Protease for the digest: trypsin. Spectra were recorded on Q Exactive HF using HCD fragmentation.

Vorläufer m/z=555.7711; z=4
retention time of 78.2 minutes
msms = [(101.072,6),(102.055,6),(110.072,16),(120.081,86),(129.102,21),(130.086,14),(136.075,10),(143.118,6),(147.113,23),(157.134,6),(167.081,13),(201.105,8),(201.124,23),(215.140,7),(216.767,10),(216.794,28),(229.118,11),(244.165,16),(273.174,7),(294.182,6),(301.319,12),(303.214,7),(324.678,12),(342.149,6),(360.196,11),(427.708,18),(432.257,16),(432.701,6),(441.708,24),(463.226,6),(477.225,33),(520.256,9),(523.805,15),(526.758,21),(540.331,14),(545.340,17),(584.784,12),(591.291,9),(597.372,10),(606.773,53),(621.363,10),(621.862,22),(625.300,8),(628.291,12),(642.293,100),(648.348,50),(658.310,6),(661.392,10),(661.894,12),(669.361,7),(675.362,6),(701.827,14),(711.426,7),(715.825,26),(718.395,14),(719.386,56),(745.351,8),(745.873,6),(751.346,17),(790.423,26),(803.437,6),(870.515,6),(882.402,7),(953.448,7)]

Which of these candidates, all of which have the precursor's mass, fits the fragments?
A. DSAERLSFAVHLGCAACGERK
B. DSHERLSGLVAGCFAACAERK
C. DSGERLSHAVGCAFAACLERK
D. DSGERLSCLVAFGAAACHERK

Selected: C, DSGERLSHAVGCAFAACLERK.

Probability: 99%
Peak annotations: 102.055 = imm. E, 110.072 = imm. H, 120.081 = imm. F, 129.102 = y1-H2O, 130.086 = y1-NH3, 147.113 = y1, 201.124 = LS internal, 273.174 = y4 2+, 303.214 = y2, 324.678 = y5 2+, 360.196 = y6 2+, 432.257 = y3, 432.701 = b8-H2O 2+, 441.708 = b8 2+, 477.225 = b9 2+, 526.758 = b10 2+, 545.340 = y4, 584.784 = y11 2+, 606.773 = b12 2+, 642.293 = b13 2+, 648.348 = y5, 658.310 = b6, 715.825 = b14 2+, 719.386 = y6, 745.351 = b7, 751.346 = b15 2+, 790.423 = y7, 882.402 = b8, 953.448 = b9